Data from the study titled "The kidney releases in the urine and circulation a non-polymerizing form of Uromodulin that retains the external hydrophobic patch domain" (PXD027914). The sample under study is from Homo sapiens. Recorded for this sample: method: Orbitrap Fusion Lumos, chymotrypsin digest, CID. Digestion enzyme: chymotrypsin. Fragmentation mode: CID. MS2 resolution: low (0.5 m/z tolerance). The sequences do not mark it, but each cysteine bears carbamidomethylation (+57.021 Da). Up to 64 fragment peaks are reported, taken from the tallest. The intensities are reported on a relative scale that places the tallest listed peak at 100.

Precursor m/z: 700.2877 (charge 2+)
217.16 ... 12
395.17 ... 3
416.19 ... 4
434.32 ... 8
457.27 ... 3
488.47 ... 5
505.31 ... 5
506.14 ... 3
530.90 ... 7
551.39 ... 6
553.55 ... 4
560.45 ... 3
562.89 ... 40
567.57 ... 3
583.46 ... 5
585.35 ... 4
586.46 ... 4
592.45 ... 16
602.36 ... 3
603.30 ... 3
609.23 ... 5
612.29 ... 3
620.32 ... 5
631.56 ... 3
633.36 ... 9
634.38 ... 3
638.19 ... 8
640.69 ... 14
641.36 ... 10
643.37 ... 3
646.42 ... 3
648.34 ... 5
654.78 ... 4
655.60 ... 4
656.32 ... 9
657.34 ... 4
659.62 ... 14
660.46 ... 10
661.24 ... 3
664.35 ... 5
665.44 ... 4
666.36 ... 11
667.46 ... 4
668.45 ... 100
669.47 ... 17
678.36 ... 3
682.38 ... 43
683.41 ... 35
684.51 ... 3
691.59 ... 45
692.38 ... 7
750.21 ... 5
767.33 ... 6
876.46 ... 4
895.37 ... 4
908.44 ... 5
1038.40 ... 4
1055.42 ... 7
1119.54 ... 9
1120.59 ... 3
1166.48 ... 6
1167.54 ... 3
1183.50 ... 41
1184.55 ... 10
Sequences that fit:
* CDTM[Oxidation]NEKCKPT: 99%
Modifications: oxidation on M4
Chemical formula: C53H90N16O22S3
Share of listed intensity explained: 36%
Backbone bonds with an ion: 7 of 10
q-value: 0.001
From protein: Uromodulin (UMOD, P07911)
Peptide ends: one end was not made by the enzyme
Order not shown by the fragments: C1-D2, T3-M4, P10-T11
Interpreted peaks:
217.16 ... 12 y2
395.17 ... 3 unassigned
416.19 ... 4 unassigned
434.32 ... 8 unassigned
457.27 ... 3 unassigned
488.47 ... 5 unassigned
505.31 ... 5 y4
506.14 ... 3 unassigned
530.90 ... 7 unassigned
551.39 ... 6 unassigned
553.55 ... 4 unassigned
560.45 ... 3 unassigned
562.89 ... 40 y9²⁺
567.57 ... 3 unassigned
583.46 ... 5 unassigned
585.35 ... 4 unassigned
586.46 ... 4 unassigned
592.45 ... 16 b9²⁺
602.36 ... 3 unassigned
603.30 ... 3 unassigned
609.23 ... 5 unassigned
612.29 ... 3 unassigned
620.32 ... 5 unassigned
631.56 ... 3 unassigned
633.36 ... 9 y5
634.38 ... 3 y5 iso1
638.19 ... 8 b5
640.69 ... 14 unassigned
641.36 ... 10 unassigned
643.37 ... 3 unassigned
646.42 ... 3 unassigned
648.34 ... 5 unassigned
654.78 ... 4 unassigned
655.60 ... 4 unassigned
656.32 ... 9 unassigned
657.34 ... 4 unassigned
659.62 ... 14 unassigned
660.46 ... 10 unassigned
661.24 ... 3 unassigned
664.35 ... 5 unassigned
665.44 ... 4 unassigned
666.36 ... 11 unassigned
667.46 ... 4 unassigned
668.45 ... 100 unassigned
669.47 ... 17 unassigned
678.36 ... 3 unassigned
682.38 ... 43 unassigned
683.41 ... 35 unassigned
684.51 ... 3 unassigned
691.59 ... 45 parent-H2O²⁺
692.38 ... 7 unassigned
750.21 ... 5 b6-NH3
767.33 ... 6 b6
876.46 ... 4 y7
895.37 ... 4 b7
908.44 ... 5 unassigned
1038.40 ... 4 b8-NH3
1055.42 ... 7 b8
1119.54 ... 9 unassigned
1120.59 ... 3 unassigned
1166.48 ... 6 b9-NH3
1167.54 ... 3 b9-NH3 iso1
1183.50 ... 41 b9
1184.55 ... 10 b9 iso1